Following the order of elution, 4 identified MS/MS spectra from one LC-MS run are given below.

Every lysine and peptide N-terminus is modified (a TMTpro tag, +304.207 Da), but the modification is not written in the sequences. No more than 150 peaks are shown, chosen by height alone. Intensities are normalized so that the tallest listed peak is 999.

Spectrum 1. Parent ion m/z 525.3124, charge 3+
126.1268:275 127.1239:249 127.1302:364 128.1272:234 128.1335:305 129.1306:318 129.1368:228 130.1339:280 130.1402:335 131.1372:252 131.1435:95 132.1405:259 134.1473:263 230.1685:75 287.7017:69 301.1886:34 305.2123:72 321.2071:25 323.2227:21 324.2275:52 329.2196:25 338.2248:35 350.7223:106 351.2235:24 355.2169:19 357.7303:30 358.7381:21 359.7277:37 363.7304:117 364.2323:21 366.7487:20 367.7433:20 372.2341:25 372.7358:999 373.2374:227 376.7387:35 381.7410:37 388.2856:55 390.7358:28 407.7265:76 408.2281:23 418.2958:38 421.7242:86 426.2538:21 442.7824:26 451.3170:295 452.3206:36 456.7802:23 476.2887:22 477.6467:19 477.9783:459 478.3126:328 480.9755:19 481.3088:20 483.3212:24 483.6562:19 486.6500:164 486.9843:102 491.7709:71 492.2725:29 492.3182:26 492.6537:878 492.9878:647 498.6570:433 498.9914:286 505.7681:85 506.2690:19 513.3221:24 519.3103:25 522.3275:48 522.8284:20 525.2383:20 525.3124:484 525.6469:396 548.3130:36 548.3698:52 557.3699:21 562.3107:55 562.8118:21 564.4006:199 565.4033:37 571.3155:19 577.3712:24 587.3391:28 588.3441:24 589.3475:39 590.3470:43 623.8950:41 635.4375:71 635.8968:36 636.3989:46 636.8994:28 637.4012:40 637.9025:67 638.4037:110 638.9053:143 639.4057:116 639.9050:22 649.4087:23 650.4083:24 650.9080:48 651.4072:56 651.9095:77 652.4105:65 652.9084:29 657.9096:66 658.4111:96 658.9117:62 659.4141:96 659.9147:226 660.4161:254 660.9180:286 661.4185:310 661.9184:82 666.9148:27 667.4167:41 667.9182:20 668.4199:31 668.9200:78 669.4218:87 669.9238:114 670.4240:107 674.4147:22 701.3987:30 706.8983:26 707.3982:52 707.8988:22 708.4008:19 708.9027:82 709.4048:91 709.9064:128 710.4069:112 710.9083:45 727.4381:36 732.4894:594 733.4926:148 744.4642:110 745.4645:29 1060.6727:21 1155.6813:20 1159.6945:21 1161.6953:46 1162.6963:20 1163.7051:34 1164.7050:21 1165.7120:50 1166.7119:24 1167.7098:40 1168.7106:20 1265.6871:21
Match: LRTS[Phospho]PALK [95%]
Peaks accounted for:
  451.3170 y1 +K
  564.4006 y2 +L
  635.4375 y3 +A
  732.4894 y4 +P
  366.7487 y4²⁺
  418.2958 b1 +L
  287.7017 b2²⁺ +R
  338.2248 b3²⁺ +T
  421.7242 b4²⁺ +S[Phospho]
  505.7681 b6²⁺ +PA
  562.3107 b7²⁺ +L
  557.3699 b2-NH3
  658.4111 b3-NH3
  329.2196 b3-H2O²⁺
  744.4642 b4-H3PO4
  372.7358 b4-H3PO4²⁺
  456.7802 b6-H3PO4²⁺
  513.3221 b7-H3PO4²⁺
  492.6537 prec-H3PO4³⁺
  519.3103 prec-H2O³⁺
  525.3124 prec³⁺
  305.2123 tag ion
  126.1268 reporter ion
  127.1239 reporter ion
  127.1302 reporter ion
  128.1272 reporter ion
  128.1335 reporter ion
  129.1306 reporter ion
  129.1368 reporter ion
  130.1339 reporter ion
  130.1402 reporter ion
  131.1372 reporter ion
  131.1435 reporter ion
  132.1405 reporter ion
  134.1473 reporter ion
  373.2374 b4-H3PO4²⁺+i
  452.3206 y1+i
  492.9878 prec-H3PO4³⁺+i
  506.2690 b6²⁺+i
  525.6469 prec³⁺+i
  562.8118 b7²⁺+i
  565.4033 y2+i
  733.4926 y4+i
  745.4645 b4-H3PO4+i

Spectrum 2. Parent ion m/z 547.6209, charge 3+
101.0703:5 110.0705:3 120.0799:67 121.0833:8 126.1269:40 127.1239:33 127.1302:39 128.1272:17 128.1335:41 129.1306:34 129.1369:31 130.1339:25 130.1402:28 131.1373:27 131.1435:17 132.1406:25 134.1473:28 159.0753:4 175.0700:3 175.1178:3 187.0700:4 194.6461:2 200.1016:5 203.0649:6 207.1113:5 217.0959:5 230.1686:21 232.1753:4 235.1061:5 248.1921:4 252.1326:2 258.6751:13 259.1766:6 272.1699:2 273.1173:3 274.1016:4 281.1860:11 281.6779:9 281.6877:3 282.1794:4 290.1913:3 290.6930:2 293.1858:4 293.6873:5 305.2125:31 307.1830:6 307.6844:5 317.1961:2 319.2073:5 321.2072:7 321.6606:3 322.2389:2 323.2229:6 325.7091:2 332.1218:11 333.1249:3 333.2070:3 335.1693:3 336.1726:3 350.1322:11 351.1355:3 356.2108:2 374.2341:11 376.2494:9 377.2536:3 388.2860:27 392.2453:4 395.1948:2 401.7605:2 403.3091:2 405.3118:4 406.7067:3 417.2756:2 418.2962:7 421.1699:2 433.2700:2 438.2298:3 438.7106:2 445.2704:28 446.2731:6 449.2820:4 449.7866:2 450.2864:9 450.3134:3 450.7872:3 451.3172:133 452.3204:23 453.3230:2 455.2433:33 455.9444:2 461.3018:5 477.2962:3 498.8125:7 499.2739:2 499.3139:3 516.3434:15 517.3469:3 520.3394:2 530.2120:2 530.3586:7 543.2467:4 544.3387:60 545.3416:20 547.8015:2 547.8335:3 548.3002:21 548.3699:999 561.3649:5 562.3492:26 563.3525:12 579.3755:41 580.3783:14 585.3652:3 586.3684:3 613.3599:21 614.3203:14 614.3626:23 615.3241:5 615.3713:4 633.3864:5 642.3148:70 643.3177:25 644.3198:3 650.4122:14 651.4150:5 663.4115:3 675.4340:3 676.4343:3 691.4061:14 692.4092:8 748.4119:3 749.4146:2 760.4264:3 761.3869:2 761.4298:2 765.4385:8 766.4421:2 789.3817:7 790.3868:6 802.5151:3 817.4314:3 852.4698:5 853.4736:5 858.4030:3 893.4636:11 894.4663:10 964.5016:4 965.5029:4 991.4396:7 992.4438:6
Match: S[Phospho]AVFSDAQK [95%]
Peaks accounted for:
  451.3172 y1 +K
  579.3755 y2 +Q
  290.1913 y2²⁺
  650.4122 y3 +A
  325.7091 y3²⁺
  765.4385 y4 +D
  852.4698 y5 +S
  543.2467 b2 +S[Phospho]A
  642.3148 b3 +V
  789.3817 b4 +F
  991.4396 b6 +SD
  561.3649 y2-H2O
  562.3492 y2-NH3
  281.6779 y2-NH3²⁺
  633.3864 y3-NH3
  317.1961 y3-NH3²⁺
  748.4119 y4-NH3
  445.2704 b2-H3PO4
  544.3387 b3-H3PO4
  691.4061 b4-H3PO4
  858.4030 b5-H2O
  893.4636 b6-H3PO4
  964.5016 b7-H3PO4
  614.3203 a3
  761.3869 a4
  159.0753 internal DA-CO
  175.0700 internal SD-CO
  187.0700 internal DA
  200.1016 internal AQ
  203.0649 internal SD
  207.1113 internal FS-CO
  217.0959 internal FS-H2O
  235.1061 internal FS
  274.1016 internal SDA
  332.1218 internal FSD-H2O
  350.1322 internal FSD
  421.1699 internal FSDA
  101.0703 imm(Q)
  120.0799 imm(F)
  305.2125 tag ion
  126.1269 reporter ion
  127.1239 reporter ion
  127.1302 reporter ion
  128.1272 reporter ion
  128.1335 reporter ion
  129.1306 reporter ion
  129.1369 reporter ion
  130.1339 reporter ion
  130.1402 reporter ion
  131.1373 reporter ion
  131.1435 reporter ion
  132.1406 reporter ion
  134.1473 reporter ion
  121.0833 imm(F)+i
  282.1794 y2-NH3²⁺+i
  290.6930 y2²⁺+i
  333.1249 internal FSD-H2O+i
  351.1355 internal FSD+i
  446.2731 b2-H3PO4+i
  452.3204 y1+i
  453.3230 y1+2i
  545.3416 b3-H3PO4+i
  563.3525 y2-NH3+i
  580.3783 y2+i
  615.3241 a3+i
  643.3177 b3+i
  644.3198 b3+2i
  651.4150 y3+i
  692.4092 b4-H3PO4+i
  749.4146 y4-NH3+i
  766.4421 y4+i
  790.3868 b4+i
  853.4736 y5+i
  894.4663 b6-H3PO4+i
  965.5029 b7-H3PO4+i
  992.4438 b6+i

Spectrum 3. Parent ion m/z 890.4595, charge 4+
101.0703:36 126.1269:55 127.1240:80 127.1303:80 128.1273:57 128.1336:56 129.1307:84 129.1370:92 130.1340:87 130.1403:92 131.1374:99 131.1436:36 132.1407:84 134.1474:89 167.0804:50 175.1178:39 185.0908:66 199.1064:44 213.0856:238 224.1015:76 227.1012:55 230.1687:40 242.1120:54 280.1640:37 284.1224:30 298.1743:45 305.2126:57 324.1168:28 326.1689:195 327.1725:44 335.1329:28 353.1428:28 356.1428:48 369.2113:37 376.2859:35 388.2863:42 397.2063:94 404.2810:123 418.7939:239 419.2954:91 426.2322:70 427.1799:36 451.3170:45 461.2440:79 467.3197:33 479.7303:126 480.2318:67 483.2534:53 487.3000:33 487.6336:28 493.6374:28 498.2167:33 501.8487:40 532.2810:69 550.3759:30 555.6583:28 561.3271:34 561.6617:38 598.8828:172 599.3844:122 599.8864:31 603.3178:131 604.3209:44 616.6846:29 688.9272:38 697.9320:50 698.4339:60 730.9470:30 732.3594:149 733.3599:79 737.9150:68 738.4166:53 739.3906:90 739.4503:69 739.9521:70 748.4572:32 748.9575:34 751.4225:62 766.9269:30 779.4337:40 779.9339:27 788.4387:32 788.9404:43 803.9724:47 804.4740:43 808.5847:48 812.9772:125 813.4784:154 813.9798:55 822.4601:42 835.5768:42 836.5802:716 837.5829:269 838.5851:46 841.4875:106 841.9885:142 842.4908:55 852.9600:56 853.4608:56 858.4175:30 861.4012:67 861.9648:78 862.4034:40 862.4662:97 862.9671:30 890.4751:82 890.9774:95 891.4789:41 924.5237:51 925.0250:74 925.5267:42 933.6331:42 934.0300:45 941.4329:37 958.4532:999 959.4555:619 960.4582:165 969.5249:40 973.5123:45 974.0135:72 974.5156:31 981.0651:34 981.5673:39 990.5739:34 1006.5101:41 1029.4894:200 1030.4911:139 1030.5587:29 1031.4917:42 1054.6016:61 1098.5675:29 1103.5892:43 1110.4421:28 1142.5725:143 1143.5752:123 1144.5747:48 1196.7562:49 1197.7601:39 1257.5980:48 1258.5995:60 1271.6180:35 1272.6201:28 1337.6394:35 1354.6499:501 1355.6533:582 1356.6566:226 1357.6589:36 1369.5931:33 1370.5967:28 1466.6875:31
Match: VKPPPS[Phospho]PTTEGPSLQPDLAPEEAAGTQR [98%]
Peaks accounted for:
  175.1178 y1 +R
  461.2440 y4 +GTQ
  532.2810 y5 +A
  603.3178 y6 +A
  732.3594 y7 +E
  861.4012 y8 +E
  958.4532 y9 +P
  479.7303 y9²⁺
  1029.4894 y10 +A
  1142.5725 y11 +L
  1257.5980 y12 +D
  1354.6499 y13 +P
  404.2810 b1 +V
  836.5802 b2 +K
  418.7939 b2²⁺
  933.6331 b3 +P
  467.3197 b3²⁺
  861.9648 b10²⁺
  941.4329 y9-NH3
  1196.7562 b6-H3PO4
  598.8828 b6-H3PO4²⁺
  697.9320 b8-H3PO4²⁺
  737.9150 b8-H2O²⁺
  748.4572 b9-H3PO4²⁺
  788.4387 b9-H2O²⁺
  812.9772 b10-H3PO4²⁺
  852.9600 b10-H2O²⁺
  841.4875 b11-H3PO4²⁺
  973.5123 b13-H2O²⁺
  376.2859 a1
  808.5847 a2
  167.0804 internal PS-H2O
  185.0908 internal PS
  199.1064 internal PT
  213.0856 internal PD
  224.1015 internal GPS-H2O
  227.1012 internal PE
  242.1120 internal GPS
  280.1640 internal PSL-H2O
  284.1224 internal EGP
  298.1743 internal PSL
  326.1689 internal PDL
  356.1428 internal PEE
  397.2063 internal PDLA
  426.2322 internal PSLQ
  427.1799 internal APEE
  498.2167 internal PEEAA
  101.0703 imm(Q)
  305.2126 tag ion
  126.1269 reporter ion
  127.1240 reporter ion
  127.1303 reporter ion
  128.1273 reporter ion
  128.1336 reporter ion
  129.1307 reporter ion
  129.1370 reporter ion
  130.1340 reporter ion
  130.1403 reporter ion
  131.1374 reporter ion
  131.1436 reporter ion
  132.1407 reporter ion
  134.1474 reporter ion
  327.1725 internal PDL+i
  419.2954 b2²⁺+i
  480.2318 y9²⁺+i
  599.3844 b6-H3PO4²⁺+i
  599.8864 b6-H3PO4²⁺+2i
  604.3209 y6+i
  698.4339 b8-H3PO4²⁺+i
  733.3599 y7+i
  738.4166 b8-H2O²⁺+i
  748.9575 b9-H3PO4²⁺+i
  788.9404 b9-H2O²⁺+i
  813.4784 b10-H3PO4²⁺+i
  813.9798 b10-H3PO4²⁺+2i
  837.5829 b2+i
  838.5851 b2+2i
  841.9885 b11-H3PO4²⁺+i
  842.4908 b11-H3PO4²⁺+2i
  853.4608 b10-H2O²⁺+i
  862.4034 y8+i
  862.4662 b10²⁺+i
  862.9671 b10²⁺+2i
  959.4555 y9+i
  960.4582 y9+2i
  974.0135 b13-H2O²⁺+i
  974.5156 b13-H2O²⁺+2i
  1030.4911 y10+i
  1031.4917 y10+2i
  1143.5752 y11+i
  1144.5747 y11+2i
  1197.7601 b6-H3PO4+i
  1258.5995 y12+i
  1355.6533 y13+i
  1356.6566 y13+2i
  1357.6589 y13+3i

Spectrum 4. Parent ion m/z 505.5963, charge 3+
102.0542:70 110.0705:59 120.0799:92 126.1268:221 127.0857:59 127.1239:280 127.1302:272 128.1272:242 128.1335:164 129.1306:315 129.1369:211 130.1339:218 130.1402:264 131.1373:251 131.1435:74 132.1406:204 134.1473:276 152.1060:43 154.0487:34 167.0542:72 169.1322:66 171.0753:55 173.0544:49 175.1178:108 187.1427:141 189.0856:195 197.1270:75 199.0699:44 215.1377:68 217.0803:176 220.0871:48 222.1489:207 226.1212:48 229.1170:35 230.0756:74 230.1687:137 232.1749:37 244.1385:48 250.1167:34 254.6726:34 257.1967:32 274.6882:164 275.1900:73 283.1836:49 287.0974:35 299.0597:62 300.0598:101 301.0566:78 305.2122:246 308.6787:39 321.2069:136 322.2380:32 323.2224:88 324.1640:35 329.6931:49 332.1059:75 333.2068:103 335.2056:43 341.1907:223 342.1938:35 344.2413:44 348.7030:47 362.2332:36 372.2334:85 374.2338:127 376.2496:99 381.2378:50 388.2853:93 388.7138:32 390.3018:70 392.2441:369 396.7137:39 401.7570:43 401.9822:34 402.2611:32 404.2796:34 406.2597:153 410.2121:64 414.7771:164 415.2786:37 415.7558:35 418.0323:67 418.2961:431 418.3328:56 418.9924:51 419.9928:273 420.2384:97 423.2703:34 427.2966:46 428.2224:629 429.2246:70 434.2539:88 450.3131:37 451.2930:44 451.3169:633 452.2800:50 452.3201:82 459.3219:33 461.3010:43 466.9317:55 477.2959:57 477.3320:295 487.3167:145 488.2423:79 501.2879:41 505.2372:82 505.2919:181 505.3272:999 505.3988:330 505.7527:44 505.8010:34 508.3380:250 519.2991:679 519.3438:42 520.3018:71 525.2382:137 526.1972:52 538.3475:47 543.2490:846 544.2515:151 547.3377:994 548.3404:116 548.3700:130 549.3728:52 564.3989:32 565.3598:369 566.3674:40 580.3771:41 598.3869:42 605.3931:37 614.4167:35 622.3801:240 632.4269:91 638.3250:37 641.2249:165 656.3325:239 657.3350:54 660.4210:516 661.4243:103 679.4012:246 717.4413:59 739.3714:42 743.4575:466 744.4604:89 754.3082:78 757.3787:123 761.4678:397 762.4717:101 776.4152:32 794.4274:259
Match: LELTIDSPS[Phospho]R [95%]
Peaks accounted for:
  175.1178 y1 +R
  220.0871 y3²⁺ +PS[Phospho]
  526.1972 y4 +S
  641.2249 y5 +D
  754.3082 y6 +I
  418.2961 b1 +L
  547.3377 b2 +E
  660.4210 b3 +L
  761.4678 b4 +T
  244.1385 y2-H3PO4
  341.1907 y3-H3PO4
  428.2224 y4-H3PO4
  543.2490 y5-H3PO4
  656.3325 y6-H3PO4
  757.3787 y7-H3PO4
  743.4575 b4-H2O
  390.3018 a1
  519.3438 a2
  632.4269 a3
  102.0542 imm(E)
  305.2122 tag ion
  126.1268 reporter ion
  127.1239 reporter ion
  127.1302 reporter ion
  128.1272 reporter ion
  128.1335 reporter ion
  129.1306 reporter ion
  129.1369 reporter ion
  130.1339 reporter ion
  130.1402 reporter ion
  131.1373 reporter ion
  131.1435 reporter ion
  132.1406 reporter ion
  134.1473 reporter ion
  342.1938 y3-H3PO4+i
  429.2246 y4-H3PO4+i
  544.2515 y5-H3PO4+i
  548.3404 b2+i
  657.3350 y6-H3PO4+i
  661.4243 b3+i
  744.4604 b4-H2O+i
  762.4717 b4+i

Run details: TMT-labelled peptides enriched for phosphopeptides (pS/pT/pY), fractionated, analysed by LC-MS with a 180 min gradient. Recorded for this sample: fraction: 7. Proteolysis was carried out with trypsin. The experiment used HCD for fragmentation.